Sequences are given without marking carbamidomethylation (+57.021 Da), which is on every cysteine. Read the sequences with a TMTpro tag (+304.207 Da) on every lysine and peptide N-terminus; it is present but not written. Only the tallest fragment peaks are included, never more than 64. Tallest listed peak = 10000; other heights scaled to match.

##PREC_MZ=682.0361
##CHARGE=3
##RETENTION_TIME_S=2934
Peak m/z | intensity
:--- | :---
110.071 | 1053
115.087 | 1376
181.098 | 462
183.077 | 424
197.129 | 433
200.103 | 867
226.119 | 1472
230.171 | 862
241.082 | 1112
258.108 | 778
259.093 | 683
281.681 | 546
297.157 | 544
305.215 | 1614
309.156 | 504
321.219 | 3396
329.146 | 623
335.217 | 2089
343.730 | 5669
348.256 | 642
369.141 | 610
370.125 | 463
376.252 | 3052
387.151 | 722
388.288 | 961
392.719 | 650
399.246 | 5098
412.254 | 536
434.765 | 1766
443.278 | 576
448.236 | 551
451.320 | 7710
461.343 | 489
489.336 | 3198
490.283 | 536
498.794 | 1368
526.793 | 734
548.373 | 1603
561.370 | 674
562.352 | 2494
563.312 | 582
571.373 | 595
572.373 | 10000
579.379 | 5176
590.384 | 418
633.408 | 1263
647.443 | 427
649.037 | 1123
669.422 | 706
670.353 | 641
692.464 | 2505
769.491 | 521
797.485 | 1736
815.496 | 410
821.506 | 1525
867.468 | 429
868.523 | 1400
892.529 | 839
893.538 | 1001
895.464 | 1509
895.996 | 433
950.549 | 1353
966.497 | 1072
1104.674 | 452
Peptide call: AIT[Phospho]PQAQEELQK 99%
Chemical formula: C74[13C]14H149N18[15N]4O30P | Mass error: -1.7 ppm | Share of listed intensity explained: 59% | Bonds covered: 10 of 11 | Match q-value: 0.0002 | Protein match: A-kinase anchor protein 12 (AKAP12, Q02952) | Species: Homo sapiens | Residues whose order the peaks leave open: P4-Q5
Fragment matches:
* 200.103 = int QA
* 226.119 = int PQ
* 241.082 = int EE-H2O
* 258.108 = int QE
* 259.093 = int EE
* 281.681 = y2-NH3²⁺
* 297.157 = int PQA
* 305.215 = tag ion
* 329.146 = int AQE
* 348.256 = a1
* 369.141 = int QEE-H2O
* 376.252 = b1
* 387.151 = int QEE
* 451.320 = y1
* 461.343 = a2
* 489.336 = b2
* 561.370 = y2-H2O
* 562.352 = y2-NH3
* 572.373 = b3-H3PO4
* 579.379 = y2
* 669.422 = b4-H3PO4
* 670.353 = b3
* 692.464 = y3
* 797.485 = b5-H3PO4
* 821.506 = y4
* 867.468 = a5
* 868.523 = b6-H3PO4
* 895.464 = b5
* 950.549 = y5
* 966.497 = b6

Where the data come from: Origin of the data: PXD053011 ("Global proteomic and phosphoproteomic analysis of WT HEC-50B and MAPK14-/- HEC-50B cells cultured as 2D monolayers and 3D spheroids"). The sample is from Homo sapiens. Protease for the digest: trypsin. The measurements used Orbitrap Exploris 480 as the mass spectrometer and HCD for fragmentation.